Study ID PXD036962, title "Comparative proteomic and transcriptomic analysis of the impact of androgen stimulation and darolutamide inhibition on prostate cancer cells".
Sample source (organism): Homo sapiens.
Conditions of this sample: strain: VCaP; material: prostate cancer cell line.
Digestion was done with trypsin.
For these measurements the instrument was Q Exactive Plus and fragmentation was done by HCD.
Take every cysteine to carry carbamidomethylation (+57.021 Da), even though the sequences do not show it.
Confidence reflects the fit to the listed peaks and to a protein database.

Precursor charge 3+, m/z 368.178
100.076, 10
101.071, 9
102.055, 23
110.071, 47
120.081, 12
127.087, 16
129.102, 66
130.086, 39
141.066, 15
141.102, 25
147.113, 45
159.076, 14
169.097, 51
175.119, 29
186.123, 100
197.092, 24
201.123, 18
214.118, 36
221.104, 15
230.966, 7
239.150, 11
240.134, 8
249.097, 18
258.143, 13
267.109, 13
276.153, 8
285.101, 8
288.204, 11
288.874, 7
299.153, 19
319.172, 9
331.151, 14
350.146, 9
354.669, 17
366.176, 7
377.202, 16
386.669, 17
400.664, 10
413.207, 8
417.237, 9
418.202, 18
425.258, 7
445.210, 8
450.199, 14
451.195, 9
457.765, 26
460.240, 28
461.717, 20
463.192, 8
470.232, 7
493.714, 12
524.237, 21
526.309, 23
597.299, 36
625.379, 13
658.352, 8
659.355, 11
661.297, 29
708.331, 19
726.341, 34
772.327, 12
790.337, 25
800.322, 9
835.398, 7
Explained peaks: 147.113 is y1+ | 276.153 is y2+ | 377.202 is y3+ | 524.237 is y4+ | 661.297 is y5+ | 331.151 is y5++ | 790.337 is y6+ | 445.210 is y7++ | 214.118 is b2+ | 129.102 is y1-H2O+ | 130.086 is y1-NH3+ | 258.143 is y2-H2O+ | 460.240 is y4-CH4SO+ | 597.299 is y5-CH4SO+ | 299.153 is y5-CH4SO++ | 726.341 is y6-CH4SO+ | 772.327 is y6-H2O+ | 386.669 is y6-H2O++ | 413.207 is y7-CH4SO++ | 493.714 is y8-NH3++ | 197.092 is b2-NH3+ | 186.123 is a2+ | 366.176 is int. VEH | 102.055 is immonium E | 110.071 is immonium H
Peptide call: VNVEHM[+15.9949]TEK, 99%
Theoretical neutral mass: 1101.5125 Da
Intensity explained: 55%
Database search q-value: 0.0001
Residues whose order the peaks leave open: V1-N2